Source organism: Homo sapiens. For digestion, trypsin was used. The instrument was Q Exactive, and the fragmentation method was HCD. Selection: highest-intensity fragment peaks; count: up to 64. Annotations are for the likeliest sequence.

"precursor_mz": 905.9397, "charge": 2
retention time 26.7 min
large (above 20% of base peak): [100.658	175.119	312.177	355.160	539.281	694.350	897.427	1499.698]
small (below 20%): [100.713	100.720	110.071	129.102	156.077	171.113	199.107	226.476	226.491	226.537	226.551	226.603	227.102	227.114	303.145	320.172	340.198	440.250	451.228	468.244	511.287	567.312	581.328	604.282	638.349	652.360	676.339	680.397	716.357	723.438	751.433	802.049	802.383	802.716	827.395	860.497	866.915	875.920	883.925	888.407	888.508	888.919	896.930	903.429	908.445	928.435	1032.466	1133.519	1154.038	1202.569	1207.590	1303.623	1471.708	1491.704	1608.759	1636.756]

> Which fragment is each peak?
y1 +R: 175.119
y2 +H: 312.177
y4 +YE: 604.282
y7 +GLE: 903.429
y8 +E: 1032.466
y9 +T: 1133.519
y11 +GL: 1303.623
y13 +ST: 1491.704
b2 +YR: 320.172
b8: 908.445
b11 +GLE: 1207.590
b13 +YE: 1499.698
b14 +H: 1636.756
b2-17: 303.145
a13: 1471.708
a14: 1608.759
prec-18^2: 896.930
prec-17^2: 897.427
immonium H: 110.071

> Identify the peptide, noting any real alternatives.
YRSTGLTEGLEYEHR
Assignment confidence: 0.99
Runners-up: nothing close

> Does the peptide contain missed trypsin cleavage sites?
The number of missed sites is 1: after R2.

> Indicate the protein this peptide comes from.
Titin (TTN, Q8WZ42), residues 30918 to 30932.

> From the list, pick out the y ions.
y1, y2, y4, y7, y8, y9, y11 and y13.